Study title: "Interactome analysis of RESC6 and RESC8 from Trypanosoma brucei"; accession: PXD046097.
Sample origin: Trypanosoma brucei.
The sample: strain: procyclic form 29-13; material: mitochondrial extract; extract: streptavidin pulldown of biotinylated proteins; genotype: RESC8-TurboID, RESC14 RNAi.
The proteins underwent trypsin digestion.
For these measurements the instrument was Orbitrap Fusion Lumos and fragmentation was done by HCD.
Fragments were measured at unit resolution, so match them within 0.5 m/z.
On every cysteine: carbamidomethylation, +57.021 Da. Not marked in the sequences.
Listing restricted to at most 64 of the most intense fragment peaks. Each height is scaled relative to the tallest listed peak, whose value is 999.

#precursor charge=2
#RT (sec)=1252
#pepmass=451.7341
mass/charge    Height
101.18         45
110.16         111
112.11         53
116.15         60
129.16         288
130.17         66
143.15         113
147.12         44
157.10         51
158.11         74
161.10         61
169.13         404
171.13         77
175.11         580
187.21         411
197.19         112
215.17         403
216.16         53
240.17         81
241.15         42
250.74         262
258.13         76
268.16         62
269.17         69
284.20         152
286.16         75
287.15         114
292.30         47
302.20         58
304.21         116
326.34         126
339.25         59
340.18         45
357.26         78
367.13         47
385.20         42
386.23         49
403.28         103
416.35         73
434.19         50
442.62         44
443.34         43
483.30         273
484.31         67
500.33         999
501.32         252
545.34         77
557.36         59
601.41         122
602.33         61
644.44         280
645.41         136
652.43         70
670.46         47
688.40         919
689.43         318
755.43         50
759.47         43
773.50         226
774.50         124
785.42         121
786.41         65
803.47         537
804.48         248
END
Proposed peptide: VDSTPVER, very high
Modifications: none | Chemical formula: C37H63N11O15 | Calculated mass: 901.4505 Da | Error: +3.5 ppm | Cleavages seen: 6 of 7 | From protein: Uncharacterized protein (Tb11.39.0010, Q386X1) | Location: 24-31 | Protein's organism: Trypanosoma brucei | Precursor neutral mass: 901.454 Da
Peak identities:
| m/z | ion |
|---|---|
| 157.10 | y1-H2O |
| 158.11 | y1-NH3 |
| 175.11 | y1 |
| 187.21 | a2 |
| 197.19 | b2-H2O |
| 215.17 | b2 |
| 250.74 | y4++ |
| 284.20 | b3-H2O |
| 286.16 | y2-H2O |
| 287.15 | y2-NH3 |
| 302.20 | b3 |
| 304.21 | y2 |
| 403.28 | y3 or b4 |
| 483.30 | y4-NH3 |
| 484.31 | y4-NH3 iso1 |
| 500.33 | y4 |
| 501.32 | y4 iso1 |
| 601.41 | y5 |
| 602.33 | y5 iso1 |
| 670.46 | y6-H2O |
| 688.40 | y6 |
| 689.43 | y6 iso1 |
| 785.42 | y7-H2O |
| 803.47 | y7 |
| 804.48 | y7 iso1 |